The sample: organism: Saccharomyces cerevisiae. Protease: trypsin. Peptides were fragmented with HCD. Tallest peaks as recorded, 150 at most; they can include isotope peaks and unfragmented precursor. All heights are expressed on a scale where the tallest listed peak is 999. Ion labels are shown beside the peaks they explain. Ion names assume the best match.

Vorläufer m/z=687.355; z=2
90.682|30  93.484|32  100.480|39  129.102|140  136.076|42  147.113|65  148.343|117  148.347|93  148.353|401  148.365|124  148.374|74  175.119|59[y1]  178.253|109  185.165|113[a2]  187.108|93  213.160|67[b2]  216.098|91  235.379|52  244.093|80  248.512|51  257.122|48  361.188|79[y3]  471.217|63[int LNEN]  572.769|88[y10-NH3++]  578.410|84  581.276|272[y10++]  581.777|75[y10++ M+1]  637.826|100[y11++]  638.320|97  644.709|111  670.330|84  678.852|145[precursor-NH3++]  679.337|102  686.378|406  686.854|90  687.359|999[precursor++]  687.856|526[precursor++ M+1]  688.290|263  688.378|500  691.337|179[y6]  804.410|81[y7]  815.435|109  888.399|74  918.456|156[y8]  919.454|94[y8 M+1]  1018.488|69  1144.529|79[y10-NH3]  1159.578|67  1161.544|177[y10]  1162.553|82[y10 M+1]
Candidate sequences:
#1 VLNENLSKDEGR (confidence 99%)
Modifications: none; Chemical formula: C56H96N18O22; Explained intensity: 48%; Bonds covered: 7 of 11; Residues the ladder does not order: N3-E4, S7-D9, E10-G11